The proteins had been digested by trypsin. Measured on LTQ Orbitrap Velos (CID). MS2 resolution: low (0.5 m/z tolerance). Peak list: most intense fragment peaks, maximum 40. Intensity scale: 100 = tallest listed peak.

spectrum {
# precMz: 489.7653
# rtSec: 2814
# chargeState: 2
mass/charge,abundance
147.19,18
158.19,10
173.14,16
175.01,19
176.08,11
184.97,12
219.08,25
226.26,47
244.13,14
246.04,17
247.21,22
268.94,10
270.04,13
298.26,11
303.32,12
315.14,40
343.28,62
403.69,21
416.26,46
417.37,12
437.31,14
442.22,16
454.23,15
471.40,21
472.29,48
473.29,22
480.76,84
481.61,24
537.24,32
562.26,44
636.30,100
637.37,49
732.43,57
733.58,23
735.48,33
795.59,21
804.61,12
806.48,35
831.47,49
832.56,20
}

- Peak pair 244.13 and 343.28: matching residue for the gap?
  The observed gap, 99.15, agrees with the residue mass of valine (V), 99.07.

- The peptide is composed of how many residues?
  Its length is 10 residues.

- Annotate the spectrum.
  y1	147.19
b2	173.14
b3-H2O	226.26
b3	244.13
b4	343.28
y8^2	403.69
b5	442.22
y9^2	454.23
prec-H2O^2	480.76
y5	537.24
y6	636.30
y6 13C	637.37
y7	735.48
y8	806.48

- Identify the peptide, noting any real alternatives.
  * ATAVVDGAFK | 85%
* MNGIM[Oxidation]LRK | 10%
The fragments do not clearly separate these candidates.

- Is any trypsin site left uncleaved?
  No.